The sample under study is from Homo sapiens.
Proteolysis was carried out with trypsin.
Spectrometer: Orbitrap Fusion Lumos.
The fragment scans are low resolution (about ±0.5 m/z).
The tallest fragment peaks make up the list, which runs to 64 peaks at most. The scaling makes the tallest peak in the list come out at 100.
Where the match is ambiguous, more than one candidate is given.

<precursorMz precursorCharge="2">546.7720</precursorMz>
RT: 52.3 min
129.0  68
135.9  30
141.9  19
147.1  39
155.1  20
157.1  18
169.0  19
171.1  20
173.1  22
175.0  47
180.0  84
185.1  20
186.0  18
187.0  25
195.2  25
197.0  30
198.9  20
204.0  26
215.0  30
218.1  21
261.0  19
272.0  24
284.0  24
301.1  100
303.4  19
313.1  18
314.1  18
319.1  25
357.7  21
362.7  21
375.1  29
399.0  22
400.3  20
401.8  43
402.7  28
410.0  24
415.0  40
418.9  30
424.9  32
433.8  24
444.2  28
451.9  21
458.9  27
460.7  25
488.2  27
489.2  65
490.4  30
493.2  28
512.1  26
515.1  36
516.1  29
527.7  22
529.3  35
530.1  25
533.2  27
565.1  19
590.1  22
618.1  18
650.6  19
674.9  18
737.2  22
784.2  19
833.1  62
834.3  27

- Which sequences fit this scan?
  1. GAVQM(+15.99)GVDTAK, probability 99%

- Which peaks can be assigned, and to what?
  {"129.0": "b2", "147.1": "y1", "218.1": "y2", "319.1": "y3", "533.2": "y5", "590.1": "y6", "737.2": "y7"}